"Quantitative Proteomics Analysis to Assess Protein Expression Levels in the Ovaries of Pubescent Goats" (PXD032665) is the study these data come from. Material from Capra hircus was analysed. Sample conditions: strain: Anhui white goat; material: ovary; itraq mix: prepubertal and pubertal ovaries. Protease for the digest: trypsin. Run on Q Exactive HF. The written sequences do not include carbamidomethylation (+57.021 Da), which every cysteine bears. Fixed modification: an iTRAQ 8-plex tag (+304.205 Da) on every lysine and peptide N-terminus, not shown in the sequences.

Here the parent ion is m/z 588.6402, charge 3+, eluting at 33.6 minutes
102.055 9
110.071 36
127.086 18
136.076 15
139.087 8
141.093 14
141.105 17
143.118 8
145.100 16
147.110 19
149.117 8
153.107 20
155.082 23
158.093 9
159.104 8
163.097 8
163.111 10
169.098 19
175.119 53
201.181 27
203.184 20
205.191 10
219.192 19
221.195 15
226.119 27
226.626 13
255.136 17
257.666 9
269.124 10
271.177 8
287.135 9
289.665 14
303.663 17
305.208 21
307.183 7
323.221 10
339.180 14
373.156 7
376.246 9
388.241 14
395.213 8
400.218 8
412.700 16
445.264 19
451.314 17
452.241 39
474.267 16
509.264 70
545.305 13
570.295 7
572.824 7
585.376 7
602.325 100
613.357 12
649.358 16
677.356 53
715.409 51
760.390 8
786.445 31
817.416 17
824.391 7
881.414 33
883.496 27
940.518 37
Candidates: {"M[Oxidation]GPAM[Oxidation]GPALGAGIER": "99%"}
Formula: C67[13C]7H126N21[15N]O23S2
Mass error: -1.4 ppm
Share of listed intensity explained: 58%
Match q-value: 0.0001
Measured neutral mass: 1762.899 Da
Order not fixed by the main ion series: P3-A4, G12-E14
Fragment matches:
ion	m/z
y6	602.325
b2	509.264
b4	677.356
y1	175.119
y7	715.409
b1	452.241
y10	940.518
b6	881.414
y8	786.445
internal-GPA	226.119
y9	883.496
internal-GP	155.082
internal-PA	169.098
internal-GP-CO	127.086
b6-CH4SO	817.416
a4	649.358
y4	474.267
y5	545.305
b4-CH4SO	613.357
y2-NH3	287.135
y1-NH3	158.093
Imm-E	102.055
y3-NH3	400.218
b5-CH4SO	760.390
internal-GPAM[Oxidation]	373.156
b5	824.391